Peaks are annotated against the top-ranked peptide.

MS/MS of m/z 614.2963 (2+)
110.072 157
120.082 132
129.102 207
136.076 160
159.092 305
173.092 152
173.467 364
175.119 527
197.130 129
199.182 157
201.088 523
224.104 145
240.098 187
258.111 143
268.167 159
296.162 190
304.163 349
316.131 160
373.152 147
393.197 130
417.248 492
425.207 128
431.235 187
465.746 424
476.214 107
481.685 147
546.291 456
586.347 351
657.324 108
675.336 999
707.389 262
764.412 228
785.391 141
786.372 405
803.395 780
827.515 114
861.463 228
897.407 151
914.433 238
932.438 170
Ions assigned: int AE-CO 173.09, y1 175.12, a2 197.13, int AE 201.09, int EQ-H2O 240.10, int EQ 258.11, a3 268.17, b3 296.16, y2 304.16, y6-H2O++ 393.20, y3 417.25, b4 425.21, y4 546.29, y5-H2O 657.32, y5 675.34, y6-H2O 785.39, y6-NH3 786.37, y6 803.40, y7-H2O 914.43, y7 932.44
Possible identities: {"[Gln->pyro-Glu]-QLAEQEELER": "near certain, 99%"}
Formula: C51H82N14O21 | Calculated mass: 1226.5779 Da | Precursor error: +0.1 ppm | Intensity explained: 61% | Backbone bonds with an ion: 7 of 9 | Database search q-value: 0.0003 | From protein: Switch-associated protein 70 (SWAP70, Q9UH65) | Neutral mass: 1226.578 Da

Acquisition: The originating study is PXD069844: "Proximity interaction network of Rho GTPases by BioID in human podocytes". In terms of species, the sample is from Homo sapiens. Doxycycline-induced BirA-Rho GTPase, 50 uM biotin 16 h, RIPA lysis, streptavidin pulldown, gel stacking band, trypsin digestion, nanoLC 3 h gradient, Orbitrap Fusion HCD, Mascot search. Conditions of this sample: material: immortalized podocytes, streptavidin pulldown; treatment: BioID bait Rac1; genotype: wild type. The peptides come from proteins digested with trypsin. The instrument was Orbitrap Fusion.